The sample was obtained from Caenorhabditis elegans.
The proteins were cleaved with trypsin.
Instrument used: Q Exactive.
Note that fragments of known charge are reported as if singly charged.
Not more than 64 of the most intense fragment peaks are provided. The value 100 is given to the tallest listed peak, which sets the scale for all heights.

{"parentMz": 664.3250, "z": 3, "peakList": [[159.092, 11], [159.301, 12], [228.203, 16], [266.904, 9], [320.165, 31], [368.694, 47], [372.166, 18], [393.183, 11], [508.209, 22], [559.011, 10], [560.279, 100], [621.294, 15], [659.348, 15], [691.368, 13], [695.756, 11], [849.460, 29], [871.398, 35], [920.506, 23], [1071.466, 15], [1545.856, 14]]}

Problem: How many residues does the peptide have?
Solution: 18 residues in total.

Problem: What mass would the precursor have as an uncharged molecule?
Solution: With 1.00728 as the proton mass, (m/z − 1.00728) × 3 = 1989.953 Da.

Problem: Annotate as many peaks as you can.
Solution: b6++ at 320.165, b7++ at 368.694, b3 at 372.166, y3 at 393.183, y4 at 508.209, y5 at 621.294, b8 at 849.460, y7 at 871.398, b9 at 920.506, y9 at 1071.466

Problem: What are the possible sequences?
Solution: AYHIGPPLAAESYLN[+0.9840]MDK
Probability: 99%

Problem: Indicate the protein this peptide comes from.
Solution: Methylcrotonoyl-CoA carboxylase subunit alpha, mitochondrial (mccc-1, O45430), residues 65 to 82.

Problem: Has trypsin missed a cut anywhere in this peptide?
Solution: Missed cleavages: none.

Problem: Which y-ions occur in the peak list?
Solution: y3, y4, y5, y7 and y9.

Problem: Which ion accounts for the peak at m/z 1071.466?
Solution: At m/z 1071.466: y9, corresponding to the last 9 residues (AESYLNMDK), charge 1+.